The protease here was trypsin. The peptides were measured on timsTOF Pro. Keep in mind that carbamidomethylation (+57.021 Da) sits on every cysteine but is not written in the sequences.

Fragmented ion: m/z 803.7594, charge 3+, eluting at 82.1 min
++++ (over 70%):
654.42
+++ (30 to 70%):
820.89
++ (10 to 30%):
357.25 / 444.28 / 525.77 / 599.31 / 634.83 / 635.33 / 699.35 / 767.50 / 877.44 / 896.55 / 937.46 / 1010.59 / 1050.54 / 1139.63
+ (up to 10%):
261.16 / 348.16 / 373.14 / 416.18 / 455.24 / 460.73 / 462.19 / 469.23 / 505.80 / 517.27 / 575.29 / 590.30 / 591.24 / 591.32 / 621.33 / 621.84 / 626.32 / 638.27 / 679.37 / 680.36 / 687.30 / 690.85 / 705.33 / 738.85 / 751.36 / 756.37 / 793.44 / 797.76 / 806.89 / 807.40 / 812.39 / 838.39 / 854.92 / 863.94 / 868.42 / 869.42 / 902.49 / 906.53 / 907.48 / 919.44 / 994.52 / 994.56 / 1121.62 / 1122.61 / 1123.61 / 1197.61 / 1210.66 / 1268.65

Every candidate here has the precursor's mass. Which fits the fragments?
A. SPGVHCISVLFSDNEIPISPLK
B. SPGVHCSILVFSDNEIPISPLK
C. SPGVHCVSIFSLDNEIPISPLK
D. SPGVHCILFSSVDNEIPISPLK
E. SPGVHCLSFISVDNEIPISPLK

SPGVHCISVLFSDNEIPISPLK, candidate A. The matched b and y ions number 17 for A, 14 for B, 11 for C, 9 for D and 10 for E.

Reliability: 99%
Fragment matches: 357.25 y3, 444.28 y4, 654.42 y6, 767.50 y7, 896.55 y8, 1010.59 y9, 505.80 y9 2+, 680.36 y12 2+, 638.27 b6, 751.36 b7, 838.39 b8, 937.46 b9, 469.23 b9 2+, 1050.54 b10, 525.77 b10 2+, 1197.61 b11, 599.31 b11 2+, 919.44 b9-H2O, 590.30 b11-H2O 2+, 869.42 b16-H2O 2+, 797.76 precursor-H2O 3+, 261.16 internal-LF